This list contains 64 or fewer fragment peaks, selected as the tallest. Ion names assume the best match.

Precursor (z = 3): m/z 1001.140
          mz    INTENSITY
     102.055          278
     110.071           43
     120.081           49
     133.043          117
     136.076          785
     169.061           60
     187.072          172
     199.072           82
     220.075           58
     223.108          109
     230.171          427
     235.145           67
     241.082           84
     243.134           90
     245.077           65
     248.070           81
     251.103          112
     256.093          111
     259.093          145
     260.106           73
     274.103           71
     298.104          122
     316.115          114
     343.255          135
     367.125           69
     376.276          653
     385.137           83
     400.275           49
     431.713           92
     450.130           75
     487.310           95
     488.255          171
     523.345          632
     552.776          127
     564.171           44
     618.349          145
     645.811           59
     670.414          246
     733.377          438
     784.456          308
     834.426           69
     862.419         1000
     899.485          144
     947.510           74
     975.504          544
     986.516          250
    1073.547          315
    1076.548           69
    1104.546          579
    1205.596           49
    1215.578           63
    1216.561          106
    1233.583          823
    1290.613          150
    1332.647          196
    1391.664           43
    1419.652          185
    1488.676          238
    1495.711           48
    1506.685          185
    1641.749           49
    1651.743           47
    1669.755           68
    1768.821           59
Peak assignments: 376.276 -> y1 +K(+229.16), 523.345 -> y2 +F, 670.414 -> y3 +F, 784.456 -> y4 +N, 899.485 -> y5 +D, 986.516 -> y6 +S, 1073.547 -> y7 +S, 1332.647 -> y9 +VC(+57.02), 1495.711 -> y10 +Y, 343.255 -> b1 +(+229.16)-I, 400.275 -> b2 +G, 487.310 -> b3 +S, 618.349 -> b4 +M, 733.377 -> b5 +D, 862.419 -> b6 +E, 975.504 -> b7 +L, 1104.546 -> b8 +E, 1233.583 -> b9 +E, 1290.613 -> b10 +G, 1419.652 -> b11 +E, 1506.685 -> b12 +S, 1669.755 -> b13 +Y, 1768.821 -> b14 +V, 1216.561 -> y8-NH3, 1215.578 -> b9-H2O, 1488.676 -> b12-H2O, 1651.743 -> b13-H2O, 834.426 -> a6, 947.510 -> a7, 1076.548 -> a8, 1205.596 -> a9, 1391.664 -> a11, 1641.749 -> a13, 169.061 -> internal EG-H2O, 187.072 -> internal EG, 220.075 -> internal C(+57.02)S-CO, 223.108 -> internal SY-CO, 241.082 -> internal EE-H2O, 243.134 -> internal EL, 245.077 -> internal DE, 248.070 -> internal C(+57.02)S, 251.103 -> internal SY, 256.093 -> internal GES-H2O, 259.093 -> internal EE, 260.106 -> internal VC(+57.02), 274.103 -> internal GES, 298.104 -> internal EEG-H2O, 316.115 -> internal EEG, 450.130 -> internal C(+57.02)SSD, 102.055 -> Imm-E, 120.081 -> Imm-F, 133.043 -> Imm-C(cam), 136.076 -> Imm-Y, 230.171 -> whole tag
Potential peptides:
- (+229.16)-IGSMDELEEGESYVC(+57.02)SSDNFFK(+229.16): 0.99
Elemental formula: C124[13C]8H199N27[15N]2O46S2; Calculated monoisotopic mass: 3000.3775 Da; Share of listed intensity explained: 93%; Bond coverage: 21 of 21; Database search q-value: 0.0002; Source protein: Neuronal migration protein doublecortin (Dcx, Q9ESI7); Observed mass: 3000.398 Da

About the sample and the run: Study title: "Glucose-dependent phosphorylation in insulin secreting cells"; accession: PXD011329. The sample material stems from Rattus norvegicus. The sample: strain: INS-1E; material: cell lysate; medium: Krebs-Ringer bicarbonate HEPES buffer; extract: TiO2 phosphopeptide-enriched; multiplexed conditions: high glucose 16.7 mM and low glucose 2.5 mM at 5, 30 and 60 min. The digestion used trypsin. MS used: LTQ Orbitrap Elite.